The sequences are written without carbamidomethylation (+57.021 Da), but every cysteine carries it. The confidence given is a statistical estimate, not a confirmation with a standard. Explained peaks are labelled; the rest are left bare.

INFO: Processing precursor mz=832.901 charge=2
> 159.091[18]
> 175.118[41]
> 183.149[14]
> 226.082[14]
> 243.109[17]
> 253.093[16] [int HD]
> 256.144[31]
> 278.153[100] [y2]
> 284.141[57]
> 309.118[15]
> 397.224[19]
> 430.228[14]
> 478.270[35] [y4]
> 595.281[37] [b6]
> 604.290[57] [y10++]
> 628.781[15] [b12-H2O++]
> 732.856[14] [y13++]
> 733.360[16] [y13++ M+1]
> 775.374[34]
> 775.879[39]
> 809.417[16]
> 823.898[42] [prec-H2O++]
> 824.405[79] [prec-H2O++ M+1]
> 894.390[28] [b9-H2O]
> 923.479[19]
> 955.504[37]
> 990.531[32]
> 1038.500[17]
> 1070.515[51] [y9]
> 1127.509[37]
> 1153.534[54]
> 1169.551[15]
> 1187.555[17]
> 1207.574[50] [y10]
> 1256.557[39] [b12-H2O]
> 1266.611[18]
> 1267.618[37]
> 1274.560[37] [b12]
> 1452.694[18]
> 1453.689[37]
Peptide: EASGIHDTTFQSIMK
Confidence in the match: 0.99
Mods: none; Elemental formula: C71H113N19O25S; Cleavages seen: 6 of 14; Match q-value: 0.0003; Stretches of unproven order: E1-A2, S3-I5, D7-Q11, M14-K15

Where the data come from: Sample details: organism: marine phytoplankton community (marine metagenome); material: seawater particulate biomass on GFF filter; setting: coastal Antarctic surface ocean, shipboard incubation; treatment: unamended control. Cleaved with trypsin. The spectra were recorded on Orbitrap Fusion.